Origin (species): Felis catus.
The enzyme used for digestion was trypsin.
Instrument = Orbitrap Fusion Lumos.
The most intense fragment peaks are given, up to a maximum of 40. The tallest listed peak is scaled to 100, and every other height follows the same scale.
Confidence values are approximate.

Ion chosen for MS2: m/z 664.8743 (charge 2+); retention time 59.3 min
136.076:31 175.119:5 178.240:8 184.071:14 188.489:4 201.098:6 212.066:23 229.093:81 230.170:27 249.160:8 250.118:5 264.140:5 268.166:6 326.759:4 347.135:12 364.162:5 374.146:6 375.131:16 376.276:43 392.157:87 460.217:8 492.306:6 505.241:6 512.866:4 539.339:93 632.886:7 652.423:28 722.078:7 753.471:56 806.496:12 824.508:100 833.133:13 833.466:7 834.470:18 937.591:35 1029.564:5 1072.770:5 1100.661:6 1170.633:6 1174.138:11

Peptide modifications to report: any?
Yes, report a TMT 6/10/11-plex tag on K9.

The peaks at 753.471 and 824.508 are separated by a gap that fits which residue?
Delta = 71.037; match: alanine (A) (residue mass 71.037).

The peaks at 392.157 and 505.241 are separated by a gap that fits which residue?
gap=113.084; residue=leucine or isoleucine (L/I); residue mass=113.084

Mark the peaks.
y1 at 376.276, y2 at 539.339, y3 at 652.423, y4 at 753.471, y5 at 824.508, y6 at 937.591, y7 at 1100.661, b2 at 229.093, b3 at 392.157, b4 at 505.241, y5-H2O at 806.496, b2-NH3 at 212.066, b3-H2O at 374.146, b3-NH3 at 375.131, a2 at 201.098, a3 at 364.162, imm(Y) at 136.076, cleaved tag at 230.170

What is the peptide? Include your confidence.
NNYIATIYK(tmt)
ID confidence: 0.99

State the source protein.
Phospholipid phosphatase 1 (PLPP1, A0ABI7Z9G9), residues 97 to 105.

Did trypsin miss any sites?
Missed cleavages: none.